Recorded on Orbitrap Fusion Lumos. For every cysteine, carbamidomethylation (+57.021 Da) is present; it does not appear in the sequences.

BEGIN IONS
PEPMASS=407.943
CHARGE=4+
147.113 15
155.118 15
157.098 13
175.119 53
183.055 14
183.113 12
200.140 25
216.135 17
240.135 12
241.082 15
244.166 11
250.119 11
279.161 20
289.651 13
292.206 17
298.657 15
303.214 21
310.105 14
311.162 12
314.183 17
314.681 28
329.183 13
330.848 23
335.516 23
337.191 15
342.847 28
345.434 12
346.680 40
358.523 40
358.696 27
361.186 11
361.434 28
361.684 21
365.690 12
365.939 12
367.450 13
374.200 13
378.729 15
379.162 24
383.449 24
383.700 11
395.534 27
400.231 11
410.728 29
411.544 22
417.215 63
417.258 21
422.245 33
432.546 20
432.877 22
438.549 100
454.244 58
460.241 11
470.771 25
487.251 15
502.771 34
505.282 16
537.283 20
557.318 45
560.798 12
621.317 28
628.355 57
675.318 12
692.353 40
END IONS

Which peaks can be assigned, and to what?
175.119 y1 +R; 303.214 y2 +K; 417.258 y3 +N; 621.317 y5 +GM(ox); 311.162 y5++; 692.353 y6 +A; 346.680 y6++; 410.728 y7++ +K; 454.244 y8++ +S; 502.771 y9++ +P; 335.516 y9+++; 200.140 b2 +AK; 329.183 b3 +E; 400.231 y3-NH3; 557.318 y5-CH4SO; 279.161 y5-CH4SO++; 628.355 y6-CH4SO; 314.681 y6-CH4SO++; 378.729 y7-CH4SO++; 422.245 y8-CH4SO++; 470.771 y9-CH4SO++; 537.283 y10-H3PO4++; 183.113 b2-NH3; 383.449 precursor-H3PO4++++; 383.700 precursor-H3PO4++++ M+1

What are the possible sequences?
AKEES(ph)PSKAGM(ox)NKR [very strong, 99%]

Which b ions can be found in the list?
b2 and b3.